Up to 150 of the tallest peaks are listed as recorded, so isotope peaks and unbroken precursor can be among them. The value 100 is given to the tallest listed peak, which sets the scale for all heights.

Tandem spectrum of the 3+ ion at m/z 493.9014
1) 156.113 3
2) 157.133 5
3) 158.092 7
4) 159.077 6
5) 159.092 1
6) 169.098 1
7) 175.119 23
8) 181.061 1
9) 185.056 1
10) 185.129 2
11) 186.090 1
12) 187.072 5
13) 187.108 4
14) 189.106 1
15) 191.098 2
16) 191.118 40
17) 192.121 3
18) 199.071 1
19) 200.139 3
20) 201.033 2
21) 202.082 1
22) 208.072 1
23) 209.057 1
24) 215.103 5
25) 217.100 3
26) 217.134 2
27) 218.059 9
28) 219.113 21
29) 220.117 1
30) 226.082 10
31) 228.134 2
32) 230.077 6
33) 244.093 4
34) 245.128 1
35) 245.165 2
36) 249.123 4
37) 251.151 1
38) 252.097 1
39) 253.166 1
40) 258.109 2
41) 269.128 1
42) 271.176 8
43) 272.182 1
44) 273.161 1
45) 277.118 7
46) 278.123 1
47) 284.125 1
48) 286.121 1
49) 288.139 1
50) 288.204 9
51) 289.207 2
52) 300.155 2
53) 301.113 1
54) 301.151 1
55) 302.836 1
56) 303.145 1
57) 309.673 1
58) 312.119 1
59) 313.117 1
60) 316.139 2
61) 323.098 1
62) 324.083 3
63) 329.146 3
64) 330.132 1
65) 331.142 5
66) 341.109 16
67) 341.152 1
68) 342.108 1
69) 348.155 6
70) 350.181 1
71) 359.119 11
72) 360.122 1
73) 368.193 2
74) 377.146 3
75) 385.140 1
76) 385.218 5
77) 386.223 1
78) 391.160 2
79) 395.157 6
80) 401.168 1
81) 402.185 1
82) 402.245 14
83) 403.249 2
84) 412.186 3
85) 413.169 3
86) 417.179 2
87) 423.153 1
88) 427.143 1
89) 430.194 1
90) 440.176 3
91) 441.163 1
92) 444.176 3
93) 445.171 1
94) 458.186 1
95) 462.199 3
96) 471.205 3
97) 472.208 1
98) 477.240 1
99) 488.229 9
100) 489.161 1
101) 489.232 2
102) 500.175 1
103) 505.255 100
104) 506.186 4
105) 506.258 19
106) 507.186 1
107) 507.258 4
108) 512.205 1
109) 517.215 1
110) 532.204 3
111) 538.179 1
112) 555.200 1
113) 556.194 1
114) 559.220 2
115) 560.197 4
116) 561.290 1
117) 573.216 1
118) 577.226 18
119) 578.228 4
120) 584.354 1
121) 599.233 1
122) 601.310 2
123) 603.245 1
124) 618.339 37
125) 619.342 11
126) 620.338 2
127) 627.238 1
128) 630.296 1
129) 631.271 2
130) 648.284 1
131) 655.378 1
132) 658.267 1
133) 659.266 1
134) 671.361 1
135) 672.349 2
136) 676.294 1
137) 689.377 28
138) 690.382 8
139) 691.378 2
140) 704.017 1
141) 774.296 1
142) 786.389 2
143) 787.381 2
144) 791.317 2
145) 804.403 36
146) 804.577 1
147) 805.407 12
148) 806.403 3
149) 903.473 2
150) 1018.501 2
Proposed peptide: AFENDVDALCNLR, probability 99%
Theoretical neutral mass: 1478.6824 Da | Error: -0.0 ppm | Matched intensity: 84% | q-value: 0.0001 | Protein match: Propionyl-CoA carboxylase beta chain, mitochondrial (PCCB, P05166) | Position in protein: 260-272 | Species: Homo sapiens
Annotation: 175.119 [y1+], 288.204 [y2+], 402.245 [y3+], 505.255 [y4+], 618.339 [y5+], 309.673 [y5++], 689.377 [y6+], 804.403 [y7+], 903.473 [y8+], 1018.501 [y9+], 219.113 [b2+], 348.155 [b3+], 462.199 [b4+], 577.226 [b5+], 676.294 [b6+], 791.317 [b7+], 158.092 [y1-NH3+], 271.176 [y2-NH3+], 385.218 [y3-NH3+], 601.310 [y5-NH3+], 672.349 [y6-NH3+], 786.389 [y7-H2O+], 787.381 [y7-NH3+], 445.171 [b4-NH3+], 559.220 [b5-H2O+], 560.197 [b5-NH3+], 659.266 [b6-NH3+], 774.296 [b7-NH3+], 191.118 [a2+], 488.229 [p-NH3+++], 157.133 [internal-AL-CO], 159.077 [internal-DA-CO], 185.129 [internal-AL], 187.072 [internal-DA], 187.108 [internal-DV-CO], 189.106 [internal-LC-CO], 200.139 [internal-NL-CO], 202.082 [internal-ND-CO], 215.103 [internal-DV], 217.100 [internal-LC], 218.059 [internal-CN], 226.082 [internal-EN-H2O], 228.134 [internal-NL], 230.077 [internal-ND], 244.093 [internal-EN], 249.123 [internal-FE-CO], 277.118 [internal-FE], 288.139 [internal-ALC], 300.155 [internal-DAL], 329.146 [internal-NDV], 330.132 [internal-DVD], 331.142 [internal-LCN], 341.109 [internal-END-H2O], 359.119 [internal-END], 391.160 [internal-FEN], 401.168 [internal-DVDA], 444.176 [internal-NDVD], 458.186 [internal-ENDV], 506.186 [internal-FEND], 192.121 [a2+ M+1], 220.117 [b2+ M+1], 272.182 [y2-NH3+ M+1], 278.123 [internal-FE M+1], 289.207 [y2+ M+1], 360.122 [internal-END M+1], 386.223 [y3-NH3+ M+1], 403.249 [y3+ M+1], 506.258 [y4+ M+1], 507.186 [internal-FEND M+1], 507.258 [y4+ M+2], 578.228 [b5+ M+1], 619.342 [y5+ M+1], 690.382 [y6+ M+1], 805.407 [y7+ M+1], 806.403 [y7+ M+2]

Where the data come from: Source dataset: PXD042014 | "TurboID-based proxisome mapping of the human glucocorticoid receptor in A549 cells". Organism: Homo sapiens. Conditions of this sample: strain: A549; material: cells; extract: streptavidin pull-down of biotinylated proteins. Protein digestion was performed with trypsin. MS instrument: Q Exactive HF | fragmentation: HCD.